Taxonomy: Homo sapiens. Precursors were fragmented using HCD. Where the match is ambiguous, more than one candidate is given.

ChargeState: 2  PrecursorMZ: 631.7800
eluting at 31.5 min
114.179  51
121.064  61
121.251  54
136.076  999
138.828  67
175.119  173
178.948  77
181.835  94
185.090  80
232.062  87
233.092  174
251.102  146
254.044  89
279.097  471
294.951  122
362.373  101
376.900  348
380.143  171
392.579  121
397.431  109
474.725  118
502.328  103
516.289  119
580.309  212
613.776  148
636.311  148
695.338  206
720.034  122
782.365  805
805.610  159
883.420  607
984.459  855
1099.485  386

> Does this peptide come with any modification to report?
No.

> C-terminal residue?
It is arginine (R).

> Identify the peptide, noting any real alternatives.
YDTTSDEYLR [almost certain]

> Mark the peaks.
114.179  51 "none"
121.064  61 "none"
121.251  54 "none"
136.076  999 "immonium Y"
138.828  67 "none"
175.119  173 "y1"
178.948  77 "none"
181.835  94 "none"
185.090  80 "none"
232.062  87 "none"
233.092  174 "none"
251.102  146 "a2"
254.044  89 "none"
279.097  471 "b2"
294.951  122 "none"
362.373  101 "none"
376.900  348 "none"
380.143  171 "b3"
392.579  121 "none"
397.431  109 "none"
474.725  118 "none"
502.328  103 "none"
516.289  119 "none"
580.309  212 "y4"
613.776  148 "none"
636.311  148 "none"
695.338  206 "y5"
720.034  122 "none"
782.365  805 "y6"
805.610  159 "none"
883.420  607 "y7"
984.459  855 "y8"
1099.485  386 "y9"

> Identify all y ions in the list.
y1, y4, y5, y6, y7, y8 and y9.

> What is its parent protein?
P2Y purinoceptor 1 (P2RY1, P47900), residues 203 to 212.